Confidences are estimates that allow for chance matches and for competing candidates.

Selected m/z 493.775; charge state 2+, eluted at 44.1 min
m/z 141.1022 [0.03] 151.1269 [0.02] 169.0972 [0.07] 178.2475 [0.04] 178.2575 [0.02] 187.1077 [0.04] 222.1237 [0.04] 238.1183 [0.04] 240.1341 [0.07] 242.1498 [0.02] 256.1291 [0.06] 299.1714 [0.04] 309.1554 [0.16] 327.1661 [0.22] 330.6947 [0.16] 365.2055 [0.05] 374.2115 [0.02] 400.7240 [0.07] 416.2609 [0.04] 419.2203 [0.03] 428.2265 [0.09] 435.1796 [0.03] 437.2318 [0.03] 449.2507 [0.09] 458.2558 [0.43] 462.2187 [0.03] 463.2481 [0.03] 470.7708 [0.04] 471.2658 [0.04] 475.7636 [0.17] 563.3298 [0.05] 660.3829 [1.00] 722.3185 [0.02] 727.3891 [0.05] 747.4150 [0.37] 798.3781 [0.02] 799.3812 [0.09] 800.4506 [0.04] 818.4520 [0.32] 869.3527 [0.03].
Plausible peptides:
1) APASPFRQL 0.99
Elemental formula: C45H71N13O12
Share of listed intensity explained: 84%
Backbone bonds with an ion: 8 of 8
Protein: Complement component 1 Q subcomponent-binding protein, mitochondrial (C1QBP, Q07021)
Protein's organism: Homo sapiens
Residues the ladder does not order: none
Fragment matches:
141.10 a2
169.10 b2
222.12 b3-H2O
238.12 int(PAS-H2O)
240.13 b3
242.15 y2-H2O
256.13 int(PAS)
299.17 a4
309.16 b4-H2O
327.17 b4
330.69 y5 2+
365.21 y6-H2O 2+
374.21 y6 2+
400.72 y7-H2O 2+
416.26 y3
419.22 b8-H2O 2+
428.23 b8 2+
449.25 y8-H2O 2+
458.26 y8 2+
563.33 y4
660.38 y5
727.39 b7
747.42 y6
818.45 y7

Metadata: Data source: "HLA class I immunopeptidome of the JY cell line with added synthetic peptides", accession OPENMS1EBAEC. Sample origin: Homo sapiens. Experimental condition: strain: JY cell line. Enzyme field: none; sample not digested. Fragmentation method: CID.